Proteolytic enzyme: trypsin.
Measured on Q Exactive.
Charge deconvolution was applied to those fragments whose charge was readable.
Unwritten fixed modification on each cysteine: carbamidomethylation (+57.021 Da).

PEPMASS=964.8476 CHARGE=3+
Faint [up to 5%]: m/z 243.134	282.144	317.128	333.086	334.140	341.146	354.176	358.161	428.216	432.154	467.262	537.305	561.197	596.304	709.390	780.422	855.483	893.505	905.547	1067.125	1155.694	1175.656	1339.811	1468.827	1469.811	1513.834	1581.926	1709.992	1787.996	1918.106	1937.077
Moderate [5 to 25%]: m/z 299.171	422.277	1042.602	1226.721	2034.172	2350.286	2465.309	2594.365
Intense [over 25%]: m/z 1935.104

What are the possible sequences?
* NAIEDGCVVPGAGALEIAIHAALIDFKK, probability 0.99

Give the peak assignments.
243.134 = IE internal | 282.144 = b3-17 | 299.171 = b3 | 317.128 = GCV internal | 333.086 = DGC internal | 354.176 = PGAGA internal | 358.161 = IED internal | 422.277 = y3 | 428.216 = b4 | 432.154 = DGCV internal | 467.262 = PGAGAL internal | 537.305 = y4 | 905.547 = y8 | 1042.602 = y9 | 1067.125 = y21(2+) | 1155.694 = y10 | 1175.656 = y23(2+) | 1226.721 = y11 | 1339.811 = y12 | 1468.827 = y13 | 1581.926 = y14 | 1709.992 = y16 | 1918.106 = y19-17 | 1935.104 = y19 | 2034.172 = y20 | 2350.286 = y23 | 2465.309 = y24 | 2594.365 = y25

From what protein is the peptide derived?
Uncharacterized protein (NEMVEDRAFT_v1g160314, A7RLY5), residues 402 to 429.